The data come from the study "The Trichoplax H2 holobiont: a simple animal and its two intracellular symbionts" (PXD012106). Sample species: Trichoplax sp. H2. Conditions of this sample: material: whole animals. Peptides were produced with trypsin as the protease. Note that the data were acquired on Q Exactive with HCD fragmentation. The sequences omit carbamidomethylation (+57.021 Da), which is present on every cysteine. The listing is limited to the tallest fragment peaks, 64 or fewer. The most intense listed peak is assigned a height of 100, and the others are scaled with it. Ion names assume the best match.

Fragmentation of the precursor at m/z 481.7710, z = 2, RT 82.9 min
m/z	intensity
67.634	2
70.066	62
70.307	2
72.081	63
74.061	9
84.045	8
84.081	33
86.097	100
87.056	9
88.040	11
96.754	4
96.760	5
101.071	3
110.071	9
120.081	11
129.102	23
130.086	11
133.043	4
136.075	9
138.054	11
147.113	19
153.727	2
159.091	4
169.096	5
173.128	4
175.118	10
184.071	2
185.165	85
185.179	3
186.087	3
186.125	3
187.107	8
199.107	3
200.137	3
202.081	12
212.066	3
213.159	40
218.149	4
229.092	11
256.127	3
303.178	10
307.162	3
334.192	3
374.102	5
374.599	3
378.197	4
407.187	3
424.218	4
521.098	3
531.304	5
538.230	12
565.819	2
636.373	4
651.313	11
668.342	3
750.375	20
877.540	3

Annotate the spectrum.
147.113 [y1 +K], 378.197 [y4 +SSG], 538.230 [y5 +C], 651.313 [y6 +I], 750.375 [y7 +V], 213.159 [b2 +VI], 129.102 [y1-H2O], 130.086 [y1-NH3], 186.125 [y2-H2O], 187.107 [y2-NH3], 185.165 [a2], 72.081 [Imm-V], 84.081 [Imm-K-NH3], 86.097 [Imm-L/I], 133.043 [Imm-C(cam)]

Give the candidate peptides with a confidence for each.
VIVICSSGK
Estimated confidence: confident

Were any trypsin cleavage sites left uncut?
Zero missed sites.

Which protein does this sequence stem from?
Enoyl-CoA hydratase domain-containing protein 3, mitochondrial (TRIADDRAFT_27938, B3S2A5, Trichoplax adhaerens), residues 55 to 63.